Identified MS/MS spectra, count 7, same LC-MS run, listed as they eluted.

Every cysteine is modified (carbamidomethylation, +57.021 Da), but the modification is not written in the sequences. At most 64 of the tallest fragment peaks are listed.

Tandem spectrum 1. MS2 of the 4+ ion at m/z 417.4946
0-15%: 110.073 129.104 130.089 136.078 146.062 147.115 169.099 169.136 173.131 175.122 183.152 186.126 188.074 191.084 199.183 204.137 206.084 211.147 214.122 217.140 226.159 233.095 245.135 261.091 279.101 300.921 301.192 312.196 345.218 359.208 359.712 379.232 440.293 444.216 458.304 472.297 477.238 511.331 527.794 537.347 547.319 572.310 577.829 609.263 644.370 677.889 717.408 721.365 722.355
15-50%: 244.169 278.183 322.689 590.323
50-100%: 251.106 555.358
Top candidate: VNVSIHTAKPGM[Oxidation]VIGK
Chance of being right: 90%
Competing matches: n/a
Fragment assignments: 110.073 [imm. H]; 129.104 [y1-H2O]; 130.089 [y1-NH3]; 147.115 [y1]; 186.126 [a2]; 204.137 [y2]; 214.122 [b2]; 359.208 [y7++]; 577.829 [y11++]; 677.889 [y13++]; 717.408 [y7]

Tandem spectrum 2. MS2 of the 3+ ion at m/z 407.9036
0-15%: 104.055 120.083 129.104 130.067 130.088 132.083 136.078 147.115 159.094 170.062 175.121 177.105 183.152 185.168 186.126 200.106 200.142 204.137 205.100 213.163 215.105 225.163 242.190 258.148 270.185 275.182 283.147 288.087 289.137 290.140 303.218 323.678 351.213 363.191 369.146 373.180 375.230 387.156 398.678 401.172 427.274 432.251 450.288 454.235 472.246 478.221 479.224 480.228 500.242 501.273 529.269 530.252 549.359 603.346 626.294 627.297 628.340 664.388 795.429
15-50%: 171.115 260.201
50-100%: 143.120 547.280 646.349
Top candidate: KAQVMDVFKR
Chance of being right: 90%
Competing matches: n/a
Fragment assignments: 104.055 [imm. M]; 120.083 [imm. F]; 175.121 [y1]; 200.142 [b2]; 275.182 [y4++]; 303.218 [y2]; 427.274 [b4]; 450.288 [y3]; 549.359 [y4]; 664.388 [y5]; 795.429 [y6]

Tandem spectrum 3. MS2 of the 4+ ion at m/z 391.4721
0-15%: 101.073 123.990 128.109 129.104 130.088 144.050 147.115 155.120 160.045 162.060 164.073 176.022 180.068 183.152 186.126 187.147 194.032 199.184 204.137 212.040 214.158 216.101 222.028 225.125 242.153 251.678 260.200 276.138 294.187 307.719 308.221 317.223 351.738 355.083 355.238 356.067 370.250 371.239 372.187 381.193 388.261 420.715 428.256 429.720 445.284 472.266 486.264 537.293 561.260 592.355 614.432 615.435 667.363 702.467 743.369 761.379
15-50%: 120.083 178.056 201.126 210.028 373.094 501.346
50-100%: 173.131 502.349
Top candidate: SQAHHISPIFQIGK
Chance of being right: 90%
Competing matches: n/a
Fragment assignments: 101.073 [imm. Q]; 120.083 [imm. F]; 129.104 [y1-H2O]; 130.088 [y1-NH3]; 147.115 [y1]; 186.126 [y2-H2O]; 204.137 [y2]; 216.101 [b2]; 317.223 [y3]; 372.187 [b7-H2O++]; 381.193 [b7++]; 420.715 [b8-H2O++]; 428.256 [y4-NH3]; 429.720 [b8++]; 445.284 [y4]; 486.264 [b9++]; 561.260 [b5]; 592.355 [y5]; 743.369 [b7-H2O]; 761.379 [b7]

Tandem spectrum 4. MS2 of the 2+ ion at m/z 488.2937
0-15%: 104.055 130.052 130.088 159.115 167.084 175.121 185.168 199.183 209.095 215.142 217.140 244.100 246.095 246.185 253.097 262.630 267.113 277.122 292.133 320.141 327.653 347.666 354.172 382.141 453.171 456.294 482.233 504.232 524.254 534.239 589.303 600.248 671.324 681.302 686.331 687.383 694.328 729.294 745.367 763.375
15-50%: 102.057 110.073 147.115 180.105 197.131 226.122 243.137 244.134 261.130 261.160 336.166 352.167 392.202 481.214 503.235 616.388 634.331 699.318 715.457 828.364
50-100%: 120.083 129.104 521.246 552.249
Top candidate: LM[Oxidation]VGATIVR
Chance of being right: 90%
Competing matches: n/a
Fragment assignments: 104.055 [imm. M]; 175.121 [y1]; 197.131 [b2-CH4SO]; 261.130 [b2]; 456.294 [precursor-CH4SO++]; 589.303 [b6]; 616.388 [y6]; 715.457 [y7]
Looks chimeric with: VDHEAFEIEMNK (3+, m/z 487.90): 147.115 [y1]; 261.160 [y2]; 352.167 [b3]; 392.202 [y3]; 481.214 [b4]; 521.246 [y4]; 552.249 [b5]; 634.331 [y5]; 699.318 [b6]; 763.375 [y6]; 828.364 [b7]

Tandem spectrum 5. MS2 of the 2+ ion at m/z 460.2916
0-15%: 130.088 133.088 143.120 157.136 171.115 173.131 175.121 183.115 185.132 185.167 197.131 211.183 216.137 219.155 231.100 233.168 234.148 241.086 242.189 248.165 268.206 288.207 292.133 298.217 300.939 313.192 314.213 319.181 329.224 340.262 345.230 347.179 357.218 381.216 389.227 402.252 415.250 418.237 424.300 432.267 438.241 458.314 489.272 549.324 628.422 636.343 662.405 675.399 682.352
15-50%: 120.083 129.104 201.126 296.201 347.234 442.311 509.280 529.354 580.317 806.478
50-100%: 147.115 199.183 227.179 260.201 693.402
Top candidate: LLLAAGFSK
Chance of being right: 99%
Competing matches: n/a
Fragment assignments: 120.083 [imm. F]; 129.104 [y1-H2O]; 130.088 [y1-NH3]; 147.115 [y1]; 157.136 [internal-LA-CO]; 185.132 [internal-LA]; 199.183 [a2]; 216.137 [y2-H2O]; 227.179 [b2]; 234.148 [y2]; 292.133 [internal-GFS]; 298.217 [internal-LLA]; 313.192 [internal-LAAG]; 340.262 [b3]; 347.179 [internal-AAGF]; 381.216 [y3]; 438.241 [y4]; 509.280 [y5]; 580.317 [y6]; 675.399 [y7-H2O]; 693.402 [y7]

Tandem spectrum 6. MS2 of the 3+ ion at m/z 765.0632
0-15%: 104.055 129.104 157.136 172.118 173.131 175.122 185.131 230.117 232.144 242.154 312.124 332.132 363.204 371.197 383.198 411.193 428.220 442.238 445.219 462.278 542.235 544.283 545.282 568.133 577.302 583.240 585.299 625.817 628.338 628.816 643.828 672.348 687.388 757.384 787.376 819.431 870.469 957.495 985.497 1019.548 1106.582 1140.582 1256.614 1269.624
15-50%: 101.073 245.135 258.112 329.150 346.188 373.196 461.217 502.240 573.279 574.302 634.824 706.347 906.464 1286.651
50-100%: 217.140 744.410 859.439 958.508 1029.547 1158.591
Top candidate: KAEDAIELDTTSLSIEDVSTR
Chance of being right: 90%
Competing matches: n/a
Fragment assignments: 175.122 [y1]; 363.204 [y3]; 445.219 [y8-NH3++]; 462.278 [y4]; 545.282 [y10-NH3++]; 577.302 [y5]; 585.299 [b11-H2O++]; 628.338 [b6]; 628.816 [b12-H2O++]; 706.347 [y6]; 757.384 [b7]; 819.431 [y7]; 870.469 [b8]; 906.464 [y8]; 957.495 [a9]; 985.497 [b9]; 1019.548 [y9]; 1106.582 [y10]; 1256.614 [b12-H2O]
Looks chimeric with: MLQEAVDGLIDNGR (2+, m/z 765.89): 232.144 [y2]; 245.135 [b2]; 346.188 [y3]; 373.196 [b3]; 461.217 [y4]; 502.240 [b4]; 573.279 [b5]; 574.302 [y5]; 672.348 [b6]; 687.388 [y6]; 744.410 [y7]; 787.376 [b7]; 859.439 [y8]; 958.508 [y9]; 1029.547 [y10]; 1158.591 [y11]; 1286.651 [y12]

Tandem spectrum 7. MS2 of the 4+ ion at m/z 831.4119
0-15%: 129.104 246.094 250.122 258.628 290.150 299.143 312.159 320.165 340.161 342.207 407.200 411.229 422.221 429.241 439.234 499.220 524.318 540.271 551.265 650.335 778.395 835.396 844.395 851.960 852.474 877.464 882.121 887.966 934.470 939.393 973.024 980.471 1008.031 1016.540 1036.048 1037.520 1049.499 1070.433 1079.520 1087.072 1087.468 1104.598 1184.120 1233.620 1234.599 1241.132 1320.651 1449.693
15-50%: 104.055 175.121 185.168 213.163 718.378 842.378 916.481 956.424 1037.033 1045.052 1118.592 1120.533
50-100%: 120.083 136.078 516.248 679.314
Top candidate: GLNHEVQVSDLSRPGLELSGFMNYYPEDR
Chance of being right: 99%
Competing matches: n/a
Fragment assignments: 104.055 [imm. M]; 120.083 [imm. F]; 136.078 [imm. Y]; 175.121 [y1]; 246.094 [internal-MN]; 258.628 [y4++]; 290.150 [y2]; 340.161 [y5++]; 422.221 [b4]; 439.234 [b8++]; 499.220 [y4-NH3]; 516.248 [y4]; 540.271 [b10++]; 551.265 [b5]; 650.335 [b6]; 679.314 [y5]; 718.378 [b13++]; 778.395 [b7]; 842.378 [y6]; 851.960 [b16++]; 877.464 [b8]; 916.481 [b17++]; 939.393 [y7-NH3]; 956.424 [y7]; 973.024 [b18++]; 1008.031 [b19-NH3++]; 1016.540 [b19++]; 1036.048 [b20-H2O++]; 1045.052 [b20++]; 1070.433 [y8-NH3]; 1079.520 [b10]; 1087.468 [y8]; 1118.592 [b21++]; 1241.132 [b23++]
Looks chimeric with: LVESIADVDEAIMEK (2+, m/z 831.43): 213.163 [b2]; 342.207 [b3]; 407.200 [y3]; 429.241 [b4]; 835.396 [y7]; 934.470 [y8]; 1049.499 [y9]; 1120.533 [y10]; 1233.620 [y11]; 1320.651 [y12]; 1449.693 [y13]

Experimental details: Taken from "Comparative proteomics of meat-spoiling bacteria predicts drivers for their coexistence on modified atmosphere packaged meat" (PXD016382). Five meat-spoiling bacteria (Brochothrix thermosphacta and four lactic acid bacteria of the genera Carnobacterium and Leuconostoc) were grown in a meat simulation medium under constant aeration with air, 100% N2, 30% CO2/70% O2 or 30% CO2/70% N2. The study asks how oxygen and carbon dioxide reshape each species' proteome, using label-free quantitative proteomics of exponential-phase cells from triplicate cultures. Conditions of this sample: material: bacterial cells; medium: meat simulation medium; time: exponential growth phase. enzyme=trypsin. Peptides were fragmented with HCD and the spectra were recorded on Q Exactive HF-X.